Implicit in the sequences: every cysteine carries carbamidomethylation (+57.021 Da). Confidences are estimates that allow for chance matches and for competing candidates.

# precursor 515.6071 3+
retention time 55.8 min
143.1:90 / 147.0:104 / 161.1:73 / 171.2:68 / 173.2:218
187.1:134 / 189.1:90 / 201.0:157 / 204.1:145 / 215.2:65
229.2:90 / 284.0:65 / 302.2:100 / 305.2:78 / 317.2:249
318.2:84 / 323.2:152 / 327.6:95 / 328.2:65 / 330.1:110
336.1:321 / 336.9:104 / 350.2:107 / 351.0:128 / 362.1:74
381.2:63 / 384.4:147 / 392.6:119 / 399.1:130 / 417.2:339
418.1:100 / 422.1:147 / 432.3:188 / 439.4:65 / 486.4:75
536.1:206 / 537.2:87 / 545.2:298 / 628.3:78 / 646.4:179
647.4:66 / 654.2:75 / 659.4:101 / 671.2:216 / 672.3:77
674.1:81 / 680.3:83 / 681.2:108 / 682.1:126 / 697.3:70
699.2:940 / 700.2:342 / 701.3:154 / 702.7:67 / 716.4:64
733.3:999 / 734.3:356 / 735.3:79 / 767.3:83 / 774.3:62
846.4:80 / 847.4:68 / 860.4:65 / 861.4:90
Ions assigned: y1 (147.0); y2 (204.1); y3 (317.2); y4 (432.3); y5 (545.2); y6 (646.4); y7 (733.3); y8 (846.4); y12++ (680.3); b3 (323.2); b4 (422.1); b5 (536.1); b6 (699.2); b6++ (350.2); y2-NH3 (187.1); y6-H2O (628.3); b3-H2O (305.2); b6-H2O (681.2); b5 M+1 (537.2); y6 M+1 (647.4); b6 M+1 (700.2); y7 M+1 (734.3)
Ranked matches:
1. ANHVNYISTLDIGK - almost certain, 99%
Molecular formula: C68H109N19O22
Precursor mass error: +0.0 ppm
Share of listed intensity explained: 53%
Source protein: ATP synthase epsilon chain (atpC, D6GTR1)
Neutral mass: 1543.799 Da

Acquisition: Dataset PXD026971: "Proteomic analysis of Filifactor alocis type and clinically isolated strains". Material from Filifactor alocis was analysed. Sample details: material: cells; medium: fastidious anaerobe agar; time: 3 days; extract: tryptic digest (PreOmics iST). The digest was prepared with trypsin. Recorded with HCD fragmentation (instrument: Orbitrap Fusion). MS2 resolution: low (0.5 m/z tolerance).